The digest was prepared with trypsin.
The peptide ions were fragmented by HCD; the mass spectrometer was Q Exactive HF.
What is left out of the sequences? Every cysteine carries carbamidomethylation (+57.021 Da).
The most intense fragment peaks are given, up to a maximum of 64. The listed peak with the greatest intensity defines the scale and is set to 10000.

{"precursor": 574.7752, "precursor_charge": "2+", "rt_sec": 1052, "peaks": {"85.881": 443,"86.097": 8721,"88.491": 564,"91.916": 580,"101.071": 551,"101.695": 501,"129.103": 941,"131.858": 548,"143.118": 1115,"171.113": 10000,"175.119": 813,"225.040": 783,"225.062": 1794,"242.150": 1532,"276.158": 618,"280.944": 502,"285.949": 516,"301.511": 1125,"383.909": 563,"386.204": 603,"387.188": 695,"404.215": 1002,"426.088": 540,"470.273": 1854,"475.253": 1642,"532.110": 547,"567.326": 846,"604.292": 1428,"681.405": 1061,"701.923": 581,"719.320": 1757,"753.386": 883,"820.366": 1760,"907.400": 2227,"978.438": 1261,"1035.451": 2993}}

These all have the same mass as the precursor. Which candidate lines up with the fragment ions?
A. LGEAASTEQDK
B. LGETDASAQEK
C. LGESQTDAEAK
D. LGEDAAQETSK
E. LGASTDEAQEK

E: LGASTDEAQEK.

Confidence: very high
Fragment assignments: 171.113 is b2+ | 86.097 is immonium L/I | 1035.451 is y10+ | 907.400 is y8+ | 820.366 is y7+ | 719.320 is y6+ | 475.253 is y4+ | 242.150 is b3+ | 604.292 is y5+ | 978.438 is y9+ | 143.118 is a2+ | 404.215 is y3+ | 129.103 is y1-H2O+ | 387.188 is y3-NH3+ | 276.158 is y2+ | 386.204 is y3-H2O+ | 101.071 is immonium Q